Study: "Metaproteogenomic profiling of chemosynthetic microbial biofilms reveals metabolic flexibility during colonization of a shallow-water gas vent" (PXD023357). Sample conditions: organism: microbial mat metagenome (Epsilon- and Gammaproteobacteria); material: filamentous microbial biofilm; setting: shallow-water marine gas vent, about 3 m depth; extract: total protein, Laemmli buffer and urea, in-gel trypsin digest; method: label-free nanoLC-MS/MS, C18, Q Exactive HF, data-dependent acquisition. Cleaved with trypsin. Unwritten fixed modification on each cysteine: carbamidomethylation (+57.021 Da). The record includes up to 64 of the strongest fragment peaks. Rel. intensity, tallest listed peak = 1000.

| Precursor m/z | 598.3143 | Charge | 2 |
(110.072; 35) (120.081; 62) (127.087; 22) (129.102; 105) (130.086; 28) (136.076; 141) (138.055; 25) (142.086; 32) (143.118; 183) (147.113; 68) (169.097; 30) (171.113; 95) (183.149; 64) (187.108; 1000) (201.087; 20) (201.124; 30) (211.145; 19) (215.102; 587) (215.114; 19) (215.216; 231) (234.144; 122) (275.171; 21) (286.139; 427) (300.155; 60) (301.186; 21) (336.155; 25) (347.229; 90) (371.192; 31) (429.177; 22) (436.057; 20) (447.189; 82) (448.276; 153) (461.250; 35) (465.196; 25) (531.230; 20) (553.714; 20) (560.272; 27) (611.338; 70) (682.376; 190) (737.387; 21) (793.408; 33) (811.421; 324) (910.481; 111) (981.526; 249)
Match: DVAVEAYTLSK
Posterior probability: 0.55
Not ruled out: DVAVESFTLSK, 0.45
The fragments do not clearly separate these candidates.
Measured neutral mass: 1194.614 Da
Assigned peaks (top candidate): 129.102: y1-H2O; 130.086: y1-NH3; 136.076: imm. Y; 143.118: int. VA-CO; 147.113: y1; 171.113: int. VA; 187.108: a2; 201.087: int. EA; 201.124: int. LS; 215.102: b2; 234.144: y2; 286.139: b3; 300.155: int. AVE; 336.155: int. AYT; 347.229: y3; 371.192: int. AVEA; 448.276: y4; 465.196: int. EAYT; 611.338: y5; 682.376: y6; 793.408: y7-H2O; 811.421: y7; 910.481: y8; 981.526: y9